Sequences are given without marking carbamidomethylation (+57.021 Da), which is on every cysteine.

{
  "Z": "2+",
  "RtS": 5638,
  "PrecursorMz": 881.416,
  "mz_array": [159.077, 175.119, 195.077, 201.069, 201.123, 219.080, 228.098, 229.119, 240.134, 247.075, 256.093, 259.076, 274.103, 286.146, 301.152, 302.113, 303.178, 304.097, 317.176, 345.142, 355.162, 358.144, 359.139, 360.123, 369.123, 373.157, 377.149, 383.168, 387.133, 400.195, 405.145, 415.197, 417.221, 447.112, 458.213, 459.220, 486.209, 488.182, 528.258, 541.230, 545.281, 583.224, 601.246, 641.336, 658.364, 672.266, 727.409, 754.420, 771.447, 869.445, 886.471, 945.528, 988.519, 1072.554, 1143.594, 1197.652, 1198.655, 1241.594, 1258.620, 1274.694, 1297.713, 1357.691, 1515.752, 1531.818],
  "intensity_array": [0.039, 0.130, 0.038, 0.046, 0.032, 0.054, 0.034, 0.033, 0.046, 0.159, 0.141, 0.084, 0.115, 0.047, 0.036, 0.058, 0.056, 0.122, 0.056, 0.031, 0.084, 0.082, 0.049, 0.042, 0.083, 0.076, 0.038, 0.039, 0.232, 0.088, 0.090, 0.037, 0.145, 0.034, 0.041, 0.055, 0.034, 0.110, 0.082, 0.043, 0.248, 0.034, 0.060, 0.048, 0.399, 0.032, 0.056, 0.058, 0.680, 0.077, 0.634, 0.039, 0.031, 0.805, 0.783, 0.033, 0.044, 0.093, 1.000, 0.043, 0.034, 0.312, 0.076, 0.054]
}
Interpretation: MDGTVDAWDILQNQR
Certainty: 0.99
Could also be: none in contention
Modified residues: none
Molecular formula: C74H116N22O26S
Calculated monoisotopic mass: 1760.8152 Da
Matched intensity: 82%
Bonds covered: 13 of 14
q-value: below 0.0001
Observed mass: 1760.817 Da
Interpreted peaks: 1258.620 y10, 1072.554 y8, 1143.594 y9, 771.447 y6, 886.471 y7, 658.364 y5, 1357.691 y11, 545.281 y4, 387.133 b4-H2O, 247.075 b2, 417.221 y3, 256.093 internal DGT-H2O, 175.119 y1, 304.097 b3, 274.103 internal DGT, 488.182 internal DAWD, 1241.594 y10-NH3, 405.145 b4, 400.195 y3-NH3, 528.258 y4-NH3, 869.445 y7-NH3, 1515.752 y13, 754.420 y6-NH3, 302.113 internal WD, 303.178 y2, 219.080 a2, 641.336 y5-NH3, 159.077 internal GT, 377.149 a4, 415.197 internal WDI, 229.119 internal DI, 201.123 internal TV, 672.266 b7-H2O

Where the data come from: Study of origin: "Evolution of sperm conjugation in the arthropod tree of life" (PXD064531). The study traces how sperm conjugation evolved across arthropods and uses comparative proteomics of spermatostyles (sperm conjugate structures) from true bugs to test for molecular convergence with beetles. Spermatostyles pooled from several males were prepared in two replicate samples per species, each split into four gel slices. Recorded for this sample: organism: Cuerna striata; material: spermatostyles (pooled from several males); extract: SDS-PAGE gel slice, in-gel tryptic digest; fraction: gel slice 2. The digestion used trypsin. The peptides were measured on Orbitrap Fusion Lumos.